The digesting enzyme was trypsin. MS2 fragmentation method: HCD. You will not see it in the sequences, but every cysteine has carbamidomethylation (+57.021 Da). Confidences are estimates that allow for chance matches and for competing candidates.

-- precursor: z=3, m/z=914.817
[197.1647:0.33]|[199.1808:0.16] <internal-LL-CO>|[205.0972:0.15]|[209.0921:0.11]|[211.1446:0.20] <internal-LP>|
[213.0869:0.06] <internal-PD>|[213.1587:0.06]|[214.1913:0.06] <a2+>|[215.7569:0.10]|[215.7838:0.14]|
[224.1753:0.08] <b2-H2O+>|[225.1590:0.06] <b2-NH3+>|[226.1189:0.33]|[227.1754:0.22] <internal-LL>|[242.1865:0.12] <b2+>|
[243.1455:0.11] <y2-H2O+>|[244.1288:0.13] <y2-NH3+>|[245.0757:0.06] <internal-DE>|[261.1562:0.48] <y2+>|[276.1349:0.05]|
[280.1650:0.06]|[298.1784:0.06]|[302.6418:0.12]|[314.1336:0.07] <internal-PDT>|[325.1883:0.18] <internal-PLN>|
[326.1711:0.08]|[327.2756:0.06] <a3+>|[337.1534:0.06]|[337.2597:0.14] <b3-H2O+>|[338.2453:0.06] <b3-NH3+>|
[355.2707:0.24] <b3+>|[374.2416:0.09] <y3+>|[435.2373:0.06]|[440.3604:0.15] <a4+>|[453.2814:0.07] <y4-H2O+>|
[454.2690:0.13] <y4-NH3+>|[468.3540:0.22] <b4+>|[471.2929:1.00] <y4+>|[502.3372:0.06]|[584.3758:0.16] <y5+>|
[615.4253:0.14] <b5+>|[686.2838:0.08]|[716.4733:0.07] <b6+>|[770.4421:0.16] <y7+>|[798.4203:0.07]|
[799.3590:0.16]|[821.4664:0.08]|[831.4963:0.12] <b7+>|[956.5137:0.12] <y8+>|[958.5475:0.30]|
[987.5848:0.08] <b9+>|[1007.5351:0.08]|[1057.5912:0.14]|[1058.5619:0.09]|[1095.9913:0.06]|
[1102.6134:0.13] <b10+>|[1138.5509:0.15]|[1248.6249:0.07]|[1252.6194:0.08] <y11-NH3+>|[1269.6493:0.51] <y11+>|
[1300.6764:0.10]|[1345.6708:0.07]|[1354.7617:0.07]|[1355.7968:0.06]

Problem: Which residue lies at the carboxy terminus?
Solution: Lysine, K.

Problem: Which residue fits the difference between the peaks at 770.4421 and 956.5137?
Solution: That is a gap of 186.0716, so it matches tryptophan (W) (residue mass 186.0793).

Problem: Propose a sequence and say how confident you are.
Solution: KLLIFTDGVDENKPDTWGELPLNK
How sure: 0.99

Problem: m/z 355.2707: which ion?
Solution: The peak at m/z 355.2707 is assigned to b3+, which represents the first 3 residues (KLL), charge 1+.